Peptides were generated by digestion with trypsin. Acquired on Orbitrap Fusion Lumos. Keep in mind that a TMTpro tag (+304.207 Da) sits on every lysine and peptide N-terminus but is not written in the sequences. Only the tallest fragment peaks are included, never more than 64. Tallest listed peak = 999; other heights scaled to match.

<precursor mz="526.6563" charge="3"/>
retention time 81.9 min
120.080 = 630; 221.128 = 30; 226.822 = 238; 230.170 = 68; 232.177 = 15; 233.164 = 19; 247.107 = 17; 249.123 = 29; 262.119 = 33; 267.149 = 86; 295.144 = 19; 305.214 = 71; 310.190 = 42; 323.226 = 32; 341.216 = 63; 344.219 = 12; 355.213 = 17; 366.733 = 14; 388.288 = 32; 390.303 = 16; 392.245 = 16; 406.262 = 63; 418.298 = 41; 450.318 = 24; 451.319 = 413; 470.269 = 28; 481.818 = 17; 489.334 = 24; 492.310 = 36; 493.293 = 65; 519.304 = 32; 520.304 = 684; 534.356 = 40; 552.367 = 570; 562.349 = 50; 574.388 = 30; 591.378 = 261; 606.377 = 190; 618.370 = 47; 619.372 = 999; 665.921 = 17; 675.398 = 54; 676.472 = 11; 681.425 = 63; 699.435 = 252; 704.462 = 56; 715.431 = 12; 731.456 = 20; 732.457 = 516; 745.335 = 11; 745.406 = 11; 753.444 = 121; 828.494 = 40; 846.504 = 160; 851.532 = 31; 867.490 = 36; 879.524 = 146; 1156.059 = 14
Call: TNVLFFTK
How sure: near certain
Chemical formula: C63[13C]14H122N12[15N]4O18
Monoisotopic mass: 1576.9474 Da
Mass error: -0.2 ppm
Explained intensity: 79%
Cleavages seen: 7 of 7
Precursor neutral mass: 1576.947 Da
Residues whose order the peaks leave open: none
Labelled peaks: 619.372 b3; 520.304 b2; 120.080 immonium F; 552.367 y2; 732.457 b4; 451.319 y1; 591.378 a3; 699.435 y3; 846.504 y4; 879.524 b5; 267.149 int FF-CO; 305.214 tag ion; 341.216 y3-H2O++; 681.425 y3-H2O; 406.262 b1; 704.462 a4; 534.356 y2-H2O; 828.494 y4-H2O; 492.310 a2; 851.532 a5; 221.128 int FT-CO; 249.123 int FT; 295.144 int FF; 715.431 b4-NH3